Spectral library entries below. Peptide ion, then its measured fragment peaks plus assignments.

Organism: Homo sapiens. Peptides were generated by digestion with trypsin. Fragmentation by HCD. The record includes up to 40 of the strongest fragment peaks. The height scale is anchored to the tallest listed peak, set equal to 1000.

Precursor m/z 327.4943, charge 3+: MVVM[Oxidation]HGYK
- 100.076; 68
- 104.053; 1000 [immonium M]
- 110.072; 208 [immonium H]
- 129.103; 350 [y1-H2O]
- 130.087; 187 [y1-NH3]
- 131.071; 334
- 133.086; 114
- 136.075; 56 [immonium Y]
- 147.113; 223 [y1]
- 151.097; 324
- 155.118; 71
- 158.100; 524
- 166.087; 189
- 171.149; 550 [int. VV-CO]
- 174.993; 678
- 175.097; 299
- 183.112; 59
- 199.144; 161 [int. VV]
- 203.121; 808 [a2]
- 219.123; 179
- 223.118; 68
- 237.133; 149
- 239.149; 164
- 251.000; 158
- 276.967; 197
- 290.161; 181
- 294.116; 125
- 294.150; 117
- 311.494; 60
- 343.686; 210 [y6-CH4SO^2+]
- 358.152; 66 [int. HGY]
- 367.198; 287 [y3]
- 375.684; 298 [y6^2+]
- 393.219; 170 [y7-CH4SO^2+]
- 425.217; 217 [y7^2+]
- 504.256; 408 [y4]
- 587.293; 471 [y5-CH4SO]
- 651.292; 448 [y5]
- 686.362; 201 [y6-CH4SO]
- 750.355; 128 [y6]
Chance of being right: 0.99